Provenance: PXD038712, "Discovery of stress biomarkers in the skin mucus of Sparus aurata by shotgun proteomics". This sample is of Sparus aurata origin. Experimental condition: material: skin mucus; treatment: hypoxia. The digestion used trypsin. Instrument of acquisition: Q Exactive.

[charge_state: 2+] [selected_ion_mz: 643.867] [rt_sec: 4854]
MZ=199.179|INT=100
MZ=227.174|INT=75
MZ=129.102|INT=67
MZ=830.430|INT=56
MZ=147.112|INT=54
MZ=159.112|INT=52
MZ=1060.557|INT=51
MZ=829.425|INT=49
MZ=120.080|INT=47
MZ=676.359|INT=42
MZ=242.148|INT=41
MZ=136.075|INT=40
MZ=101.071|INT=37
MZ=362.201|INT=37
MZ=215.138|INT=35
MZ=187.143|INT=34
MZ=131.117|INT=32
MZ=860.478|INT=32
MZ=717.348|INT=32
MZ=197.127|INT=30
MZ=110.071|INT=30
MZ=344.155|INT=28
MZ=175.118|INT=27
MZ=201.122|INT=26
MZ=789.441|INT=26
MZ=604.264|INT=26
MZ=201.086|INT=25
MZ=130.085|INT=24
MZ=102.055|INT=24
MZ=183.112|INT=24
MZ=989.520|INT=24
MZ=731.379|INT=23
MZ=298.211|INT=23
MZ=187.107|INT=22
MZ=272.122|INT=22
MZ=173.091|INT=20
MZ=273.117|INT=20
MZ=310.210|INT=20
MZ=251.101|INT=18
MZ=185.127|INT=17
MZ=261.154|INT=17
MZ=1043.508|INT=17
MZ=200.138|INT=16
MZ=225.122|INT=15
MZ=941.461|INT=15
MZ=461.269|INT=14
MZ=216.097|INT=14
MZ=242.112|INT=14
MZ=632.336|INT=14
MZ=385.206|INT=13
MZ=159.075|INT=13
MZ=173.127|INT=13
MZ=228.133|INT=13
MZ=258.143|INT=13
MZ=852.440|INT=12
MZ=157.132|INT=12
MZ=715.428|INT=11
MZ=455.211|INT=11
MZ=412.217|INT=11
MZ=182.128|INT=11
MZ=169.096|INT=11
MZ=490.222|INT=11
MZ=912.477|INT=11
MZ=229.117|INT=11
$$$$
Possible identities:
1. LLAEALSQVSQK - firm
Mods: none | Formula: C56H99N15O19 | Explained intensity: 39% | Protein match: Protein kinase C (PRKCD, A0A671V8W0) | Taxon: Sparus aurata | Precursor neutral mass: 1285.719 Da | Order not fixed by the main ion series: S7-Q8, S10-Q11
Ion assignments: 199.179 a2; 227.174 b2; 129.102 y1-18; 147.112 y1; 1060.557 y10; 676.359 y6; 101.071 immonium Q; 362.201 y3; 860.478 y8; 789.441 y7; 130.085 y1-17; 102.055 immonium E; 989.520 y9; 298.211 b3; 272.122 internal AEA; 461.269 y4; 385.206 internal LAEA; 258.143 y2-17